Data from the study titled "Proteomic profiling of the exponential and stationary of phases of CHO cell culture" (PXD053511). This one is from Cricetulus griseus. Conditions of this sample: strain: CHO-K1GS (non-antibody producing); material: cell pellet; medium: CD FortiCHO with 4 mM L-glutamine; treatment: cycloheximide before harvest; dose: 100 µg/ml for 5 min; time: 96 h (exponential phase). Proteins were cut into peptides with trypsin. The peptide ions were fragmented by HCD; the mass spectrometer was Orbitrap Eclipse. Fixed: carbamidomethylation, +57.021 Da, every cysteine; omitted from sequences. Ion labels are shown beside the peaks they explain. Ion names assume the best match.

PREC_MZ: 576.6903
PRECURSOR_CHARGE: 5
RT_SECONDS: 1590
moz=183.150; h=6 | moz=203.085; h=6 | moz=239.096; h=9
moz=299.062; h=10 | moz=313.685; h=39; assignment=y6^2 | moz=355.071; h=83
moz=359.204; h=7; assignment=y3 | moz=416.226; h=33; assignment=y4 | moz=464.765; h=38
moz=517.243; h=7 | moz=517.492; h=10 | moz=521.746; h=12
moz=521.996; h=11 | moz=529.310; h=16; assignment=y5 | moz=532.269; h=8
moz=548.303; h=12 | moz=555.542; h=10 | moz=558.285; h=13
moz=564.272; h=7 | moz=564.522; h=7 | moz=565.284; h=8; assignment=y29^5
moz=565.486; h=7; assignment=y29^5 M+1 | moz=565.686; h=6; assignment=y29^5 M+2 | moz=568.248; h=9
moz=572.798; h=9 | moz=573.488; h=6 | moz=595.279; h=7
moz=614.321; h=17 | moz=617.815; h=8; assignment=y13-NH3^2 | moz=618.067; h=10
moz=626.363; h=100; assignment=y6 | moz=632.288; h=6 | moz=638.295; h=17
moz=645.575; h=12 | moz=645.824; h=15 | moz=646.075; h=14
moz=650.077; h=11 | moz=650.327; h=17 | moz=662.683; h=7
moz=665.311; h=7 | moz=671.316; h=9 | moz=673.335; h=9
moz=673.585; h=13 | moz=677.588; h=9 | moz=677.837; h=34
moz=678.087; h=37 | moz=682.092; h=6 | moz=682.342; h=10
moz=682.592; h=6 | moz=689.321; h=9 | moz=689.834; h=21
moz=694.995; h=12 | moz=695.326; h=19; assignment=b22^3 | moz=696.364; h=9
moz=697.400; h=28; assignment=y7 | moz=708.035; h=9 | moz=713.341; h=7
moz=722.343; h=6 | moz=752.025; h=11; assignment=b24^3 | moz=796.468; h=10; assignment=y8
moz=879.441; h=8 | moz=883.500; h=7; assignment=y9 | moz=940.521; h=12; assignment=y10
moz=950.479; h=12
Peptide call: GPQETGSHTGGTRPPAPSSHGSVAPLGPSR
Est. probability: 90%
Other contenders: -
PTMs: none
Elemental formula: C120H191N41O42
Monoisotopic mass: 2878.4070 Da
Matched intensity: 33%
Cleavages seen: 9 of 29
Measured neutral mass: 2878.415 Da
Order not shown by the fragments: P2-H20, P28-R30